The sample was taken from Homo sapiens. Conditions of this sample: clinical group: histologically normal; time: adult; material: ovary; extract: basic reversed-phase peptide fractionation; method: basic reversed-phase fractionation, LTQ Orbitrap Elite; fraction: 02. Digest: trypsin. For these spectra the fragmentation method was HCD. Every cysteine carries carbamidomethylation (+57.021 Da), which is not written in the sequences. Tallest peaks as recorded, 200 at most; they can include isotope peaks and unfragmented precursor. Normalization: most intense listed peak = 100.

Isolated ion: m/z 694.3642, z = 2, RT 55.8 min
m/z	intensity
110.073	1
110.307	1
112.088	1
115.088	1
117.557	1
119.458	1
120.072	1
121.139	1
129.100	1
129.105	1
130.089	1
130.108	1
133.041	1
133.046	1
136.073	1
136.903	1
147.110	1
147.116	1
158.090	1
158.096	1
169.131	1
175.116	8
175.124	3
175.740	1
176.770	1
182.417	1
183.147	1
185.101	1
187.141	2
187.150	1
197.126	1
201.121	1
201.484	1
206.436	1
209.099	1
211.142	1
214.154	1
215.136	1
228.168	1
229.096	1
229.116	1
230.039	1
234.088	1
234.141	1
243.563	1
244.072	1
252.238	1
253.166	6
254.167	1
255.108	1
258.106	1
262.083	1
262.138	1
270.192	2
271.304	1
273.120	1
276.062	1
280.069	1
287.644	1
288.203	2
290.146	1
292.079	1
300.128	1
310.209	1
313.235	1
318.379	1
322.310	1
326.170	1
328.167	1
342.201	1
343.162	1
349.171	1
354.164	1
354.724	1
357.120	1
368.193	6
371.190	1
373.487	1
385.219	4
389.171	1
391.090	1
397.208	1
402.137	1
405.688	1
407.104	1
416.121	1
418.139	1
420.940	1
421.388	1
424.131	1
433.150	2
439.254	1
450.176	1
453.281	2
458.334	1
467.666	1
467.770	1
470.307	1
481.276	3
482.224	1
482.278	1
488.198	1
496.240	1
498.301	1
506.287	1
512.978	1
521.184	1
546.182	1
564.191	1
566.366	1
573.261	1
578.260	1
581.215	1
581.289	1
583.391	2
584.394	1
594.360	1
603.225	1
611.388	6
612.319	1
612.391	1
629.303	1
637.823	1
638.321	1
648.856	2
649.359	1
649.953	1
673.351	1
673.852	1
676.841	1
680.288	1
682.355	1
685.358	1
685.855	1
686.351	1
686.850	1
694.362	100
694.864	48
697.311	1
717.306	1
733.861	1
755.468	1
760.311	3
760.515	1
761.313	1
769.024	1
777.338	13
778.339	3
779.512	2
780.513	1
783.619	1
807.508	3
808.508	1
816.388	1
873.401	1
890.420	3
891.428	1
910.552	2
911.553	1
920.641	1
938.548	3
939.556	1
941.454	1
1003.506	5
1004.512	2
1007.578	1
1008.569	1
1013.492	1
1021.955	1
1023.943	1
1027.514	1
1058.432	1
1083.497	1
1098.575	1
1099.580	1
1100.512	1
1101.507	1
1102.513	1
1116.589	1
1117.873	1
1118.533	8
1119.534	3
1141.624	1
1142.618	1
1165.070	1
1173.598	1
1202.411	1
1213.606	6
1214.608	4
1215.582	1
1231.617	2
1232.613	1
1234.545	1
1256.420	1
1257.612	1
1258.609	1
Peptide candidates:
1. IRDLLPVMCDR [99%]
Mods: only the fixed ones; Elemental formula: C58H102N18O17S2; Backbone bonds with an ion: 10 of 10; From protein: Ubiquitin carboxyl-terminal hydrolase 7 (USP7, Q93009); Protein positions: 713-723; Protein's organism: Homo sapiens; Neutral mass: 1386.714 Da; Order taken from the database: none
What each peak is:
| m/z | ion |
|---|---|
| 112.09 | imm(R-NH3) |
| 158.09 | y(1)-NH3 |
| 175.12 | y(1) |
| 201.12 | int DL-CO |
| 229.12 | int DL |
| 253.17 | b(2)-NH3 |
| 254.17 | b(2)-NH3 13C |
| 270.19 | b(2) |
| 273.12 | y(2)-NH3 |
| 276.06 | int CD |
| 290.15 | y(2) |
| 292.08 | int MC |
| 328.17 | int PVM |
| 342.20 | int DLL |
| 354.72 | b(6)(2+) |
| 368.19 | b(3)-NH3 |
| 385.22 | b(3) |
| 389.17 | y(6)(2+) |
| 407.10 | int MCD |
| 433.15 | y(3)-NH3 |
| 439.25 | int DLLP |
| 450.18 | y(3) |
| 470.31 | a(4) |
| 481.28 | b(4)-NH3 |
| 482.28 | b(4)-NH3 13C |
| 488.20 | int PVMC |
| 498.30 | b(4) |
| 564.19 | y(4)-NH3 |
| 581.22 | y(4) |
| 583.39 | a(5) |
| 584.39 | a(5) 13C |
| 594.36 | b(5)-NH3 |
| 603.23 | int PVMCD |
| 611.39 | b(5) |
| 612.39 | b(5) 13C |
| 629.30 | y(10)-NH3(2+) |
| 637.82 | y(10)(2+) |
| 638.32 | y(10)(2+) 13C |
| 680.29 | y(5) |
| 685.36 | p-H2O(2+) |
| 685.86 | p-NH3(2+) |
| 686.35 | p-NH3(2+) 13C |
| 686.85 | p-NH3(2+) 13C2 |
| 694.36 | p(2+) |
| 694.86 | p(2+) 13C |
| 760.31 | y(6)-NH3 |
| 761.31 | y(6)-NH3 13C |
| 777.34 | y(6) |
| 778.34 | y(6) 13C |
| 779.51 | a(7) |
| 780.51 | a(7) 13C |
| 807.51 | b(7) |
| 808.51 | b(7) 13C |
| 873.40 | y(7)-NH3 |
| 890.42 | y(7) |
| 891.43 | y(7) 13C |
| 910.55 | a(8) |
| 911.55 | a(8) 13C |
| 938.55 | b(8) |
| 939.56 | b(8) 13C |
| 1003.51 | y(8) |
| 1004.51 | y(8) 13C |
| 1098.58 | b(9) |
| 1099.58 | b(9) 13C |
| 1100.51 | y(9)-H2O |
| 1101.51 | y(9)-H2O 13C |
| 1102.51 | y(9)-H2O 13C2 |
| 1118.53 | y(9) |
| 1119.53 | y(9) 13C |
| 1213.61 | b(10) |
| 1214.61 | b(10) 13C |
| 1257.61 | y(10)-NH3 |
| 1258.61 | y(10)-NH3 13C |